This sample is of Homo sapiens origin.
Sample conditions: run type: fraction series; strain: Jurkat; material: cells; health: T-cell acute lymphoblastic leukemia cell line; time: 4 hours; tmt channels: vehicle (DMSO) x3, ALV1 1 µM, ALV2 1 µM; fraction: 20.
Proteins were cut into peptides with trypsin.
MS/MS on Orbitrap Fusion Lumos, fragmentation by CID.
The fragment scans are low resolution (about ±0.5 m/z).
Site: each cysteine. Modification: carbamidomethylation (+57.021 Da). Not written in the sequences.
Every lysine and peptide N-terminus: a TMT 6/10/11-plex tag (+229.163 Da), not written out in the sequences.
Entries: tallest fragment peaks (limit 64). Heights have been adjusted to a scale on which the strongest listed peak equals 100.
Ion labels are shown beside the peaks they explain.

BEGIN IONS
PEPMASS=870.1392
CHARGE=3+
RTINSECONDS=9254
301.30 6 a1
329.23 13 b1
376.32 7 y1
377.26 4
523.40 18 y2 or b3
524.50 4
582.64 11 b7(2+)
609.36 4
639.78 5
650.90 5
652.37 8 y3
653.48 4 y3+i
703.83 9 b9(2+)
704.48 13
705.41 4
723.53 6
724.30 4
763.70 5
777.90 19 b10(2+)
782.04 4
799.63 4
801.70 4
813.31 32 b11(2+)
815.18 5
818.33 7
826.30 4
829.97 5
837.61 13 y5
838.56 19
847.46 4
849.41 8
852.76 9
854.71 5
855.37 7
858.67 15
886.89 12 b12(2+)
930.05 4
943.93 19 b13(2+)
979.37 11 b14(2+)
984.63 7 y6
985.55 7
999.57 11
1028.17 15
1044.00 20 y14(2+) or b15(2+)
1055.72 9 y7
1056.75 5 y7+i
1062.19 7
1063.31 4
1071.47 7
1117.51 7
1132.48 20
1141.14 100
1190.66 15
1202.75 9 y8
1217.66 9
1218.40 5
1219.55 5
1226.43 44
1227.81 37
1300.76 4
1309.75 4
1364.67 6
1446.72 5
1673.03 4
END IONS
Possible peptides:
1. VPD(-18.01)GKPENEFAFNAEFK (low)
2. VPDGKPE(-18.01)NEFAFNAEFK (very low)
3. VPDGKPENE(-18.01)FAFNAEFK (very low)
Species: Homo sapiens